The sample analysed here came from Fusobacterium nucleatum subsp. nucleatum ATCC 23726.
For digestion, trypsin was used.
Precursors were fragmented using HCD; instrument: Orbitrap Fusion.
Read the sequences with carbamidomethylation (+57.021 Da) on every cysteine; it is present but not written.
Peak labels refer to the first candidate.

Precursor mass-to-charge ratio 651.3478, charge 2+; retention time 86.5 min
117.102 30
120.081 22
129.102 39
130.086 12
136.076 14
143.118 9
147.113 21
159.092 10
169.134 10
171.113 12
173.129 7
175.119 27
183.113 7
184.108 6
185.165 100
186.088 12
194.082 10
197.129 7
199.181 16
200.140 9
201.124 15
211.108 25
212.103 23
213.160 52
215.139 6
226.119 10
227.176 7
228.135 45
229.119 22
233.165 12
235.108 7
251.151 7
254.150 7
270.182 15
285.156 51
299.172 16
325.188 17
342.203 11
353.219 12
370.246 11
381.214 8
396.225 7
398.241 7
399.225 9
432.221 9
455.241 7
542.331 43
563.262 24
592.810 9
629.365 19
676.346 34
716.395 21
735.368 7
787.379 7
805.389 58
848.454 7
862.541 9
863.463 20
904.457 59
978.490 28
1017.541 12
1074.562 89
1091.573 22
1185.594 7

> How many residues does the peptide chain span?
Residues: 11.

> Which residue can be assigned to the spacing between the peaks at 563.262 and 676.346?
Observed 113.084, residue mass 113.084, matched to leucine or isoleucine (L/I).

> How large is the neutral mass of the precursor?
1300.681 Da, which is the difference m/z − 1.00728 multiplied by 2.

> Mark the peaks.
* 175.119 = y1
* 200.140 = a2
* 211.108 = b2-17
* 228.135 = b2
* 270.182 = internal GLV
* 285.156 = b3
* 299.172 = internal QGL
* 342.203 = internal LVE
* 370.246 = a4
* 381.214 = b4-17
* 398.241 = b4
* 399.225 = internal GLVE
* 432.221 = y3
* 563.262 = y4
* 592.810 = y10-18(2+)
* 676.346 = y5
* 787.379 = y6-18
* 805.389 = y6
* 904.457 = y7
* 1017.541 = y8
* 1074.562 = y9
* 1185.594 = y10-17

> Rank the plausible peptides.
VQGLVEIMQER, probability 0.99

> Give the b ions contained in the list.
b2, b3 and b4.

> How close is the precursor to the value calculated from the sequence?
theoretical_mz=651.3477; error=+0.1 ppm.